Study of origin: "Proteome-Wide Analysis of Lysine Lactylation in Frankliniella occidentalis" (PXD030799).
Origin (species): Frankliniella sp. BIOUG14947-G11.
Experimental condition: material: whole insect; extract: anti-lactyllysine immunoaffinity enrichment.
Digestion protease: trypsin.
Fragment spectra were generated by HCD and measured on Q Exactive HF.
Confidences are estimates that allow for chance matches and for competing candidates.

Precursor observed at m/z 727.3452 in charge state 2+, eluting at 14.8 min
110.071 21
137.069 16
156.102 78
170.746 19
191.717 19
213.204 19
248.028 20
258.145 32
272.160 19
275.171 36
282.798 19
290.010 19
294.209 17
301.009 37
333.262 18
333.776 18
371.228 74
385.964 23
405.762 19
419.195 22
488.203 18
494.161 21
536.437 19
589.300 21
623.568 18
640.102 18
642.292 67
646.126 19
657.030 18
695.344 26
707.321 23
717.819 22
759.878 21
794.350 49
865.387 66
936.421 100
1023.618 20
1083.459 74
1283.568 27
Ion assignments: {"258.15": "y2-NH3", "272.16": "internal-AK[Lactyl]", "275.17": "y2", "371.23": "b3", "419.20": "internal-AK[Lactyl]M[Oxidation]", "589.30": "b5", "642.29": "y11^2+", "695.34": "p-CH4SO^2+", "707.32": "y6", "794.35": "y7", "865.39": "y8", "936.42": "y9", "1083.46": "y10", "1283.57": "y11"}
Best match: VAK[Lactyl]M[Oxidation]AASTTDDQK [0.90]
Calculated monoisotopic mass: 1452.6766 Da; Precursor mass error: -0.5 ppm; Explained intensity: 53%; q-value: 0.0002; Protein: Thioredoxin, mitochondrial isoform X1 (LOC113209616, A0A6J1SQ43)